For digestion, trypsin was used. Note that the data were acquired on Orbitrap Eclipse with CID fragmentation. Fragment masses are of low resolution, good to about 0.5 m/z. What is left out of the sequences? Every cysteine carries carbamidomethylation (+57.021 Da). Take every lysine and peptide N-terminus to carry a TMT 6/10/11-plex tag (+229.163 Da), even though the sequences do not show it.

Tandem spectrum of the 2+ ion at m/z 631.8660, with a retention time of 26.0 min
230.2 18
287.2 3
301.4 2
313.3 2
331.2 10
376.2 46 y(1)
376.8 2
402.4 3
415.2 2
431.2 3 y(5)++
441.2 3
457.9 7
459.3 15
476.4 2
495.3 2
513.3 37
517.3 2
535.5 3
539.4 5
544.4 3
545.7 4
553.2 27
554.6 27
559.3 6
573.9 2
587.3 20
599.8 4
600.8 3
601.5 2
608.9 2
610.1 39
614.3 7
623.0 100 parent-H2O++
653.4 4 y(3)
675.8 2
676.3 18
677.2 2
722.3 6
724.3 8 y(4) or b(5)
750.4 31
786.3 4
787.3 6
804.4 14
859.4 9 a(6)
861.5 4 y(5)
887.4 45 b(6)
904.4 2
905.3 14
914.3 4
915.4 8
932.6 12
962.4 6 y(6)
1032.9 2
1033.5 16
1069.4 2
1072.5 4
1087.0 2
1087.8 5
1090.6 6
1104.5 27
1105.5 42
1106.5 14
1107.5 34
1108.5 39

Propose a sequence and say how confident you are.
ATHANYK [0.95]

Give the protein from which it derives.
Huntingtin (Htt, P42859), residues 1225 to 1231.

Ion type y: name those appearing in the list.
y1, y3, y5 and y6.

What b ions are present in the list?
b6.